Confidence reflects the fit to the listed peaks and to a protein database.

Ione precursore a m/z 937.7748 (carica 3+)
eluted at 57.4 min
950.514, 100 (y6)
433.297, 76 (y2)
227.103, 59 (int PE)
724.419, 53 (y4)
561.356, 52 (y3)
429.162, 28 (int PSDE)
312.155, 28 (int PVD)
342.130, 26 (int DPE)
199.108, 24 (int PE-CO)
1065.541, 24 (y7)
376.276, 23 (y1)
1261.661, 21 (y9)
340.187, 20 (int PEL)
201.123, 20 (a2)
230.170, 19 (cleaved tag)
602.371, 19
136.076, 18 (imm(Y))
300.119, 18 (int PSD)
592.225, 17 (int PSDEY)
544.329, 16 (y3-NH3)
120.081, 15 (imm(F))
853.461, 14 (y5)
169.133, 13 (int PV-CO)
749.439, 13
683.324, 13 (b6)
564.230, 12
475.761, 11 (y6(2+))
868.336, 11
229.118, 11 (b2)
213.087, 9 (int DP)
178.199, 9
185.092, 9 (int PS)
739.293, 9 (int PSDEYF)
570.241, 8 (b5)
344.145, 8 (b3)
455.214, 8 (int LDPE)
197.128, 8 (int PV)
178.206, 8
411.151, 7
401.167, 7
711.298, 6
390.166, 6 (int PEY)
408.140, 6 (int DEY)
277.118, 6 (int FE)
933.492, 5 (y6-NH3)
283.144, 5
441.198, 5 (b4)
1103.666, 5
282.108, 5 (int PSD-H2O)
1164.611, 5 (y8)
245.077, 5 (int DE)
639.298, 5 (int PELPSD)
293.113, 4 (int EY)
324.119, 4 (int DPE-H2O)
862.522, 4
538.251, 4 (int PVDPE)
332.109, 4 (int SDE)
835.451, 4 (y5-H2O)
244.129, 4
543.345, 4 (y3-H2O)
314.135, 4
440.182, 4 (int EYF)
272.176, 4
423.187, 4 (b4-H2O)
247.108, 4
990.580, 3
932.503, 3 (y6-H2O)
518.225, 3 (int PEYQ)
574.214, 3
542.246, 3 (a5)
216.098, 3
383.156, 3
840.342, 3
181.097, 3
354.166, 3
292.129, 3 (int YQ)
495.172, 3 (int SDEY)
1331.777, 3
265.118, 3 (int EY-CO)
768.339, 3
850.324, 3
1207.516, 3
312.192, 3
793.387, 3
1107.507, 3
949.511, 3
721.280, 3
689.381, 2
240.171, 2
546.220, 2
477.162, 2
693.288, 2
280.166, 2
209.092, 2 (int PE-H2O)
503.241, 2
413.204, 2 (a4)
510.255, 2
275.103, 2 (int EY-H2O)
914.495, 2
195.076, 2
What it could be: {"DLDPELPSDEYFEPVDPEYQGK(tmt)": 0.99}
Calculated mass: 2810.3013 Da
Share of listed intensity explained: 82%
Bond coverage: 14 of 21
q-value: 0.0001
From protein: ATP-binding cassette sub-family A member 6 (Abca6, Q8K441)
Protein positions: 454-475
Taxon: Mus musculus

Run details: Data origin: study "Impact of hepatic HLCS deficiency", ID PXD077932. Species sampled: Mus musculus. Sample conditions: run type: fraction series; material: liver; genotype: Hlcs floxed; time: 24 h fasted; tmt mix: eGFP-injected control and iCre-injected Hlcs liver knockout; fraction: 2. The digesting enzyme was trypsin. Fragmentation was carried out by HCD, with Orbitrap Fusion Lumos as the instrument.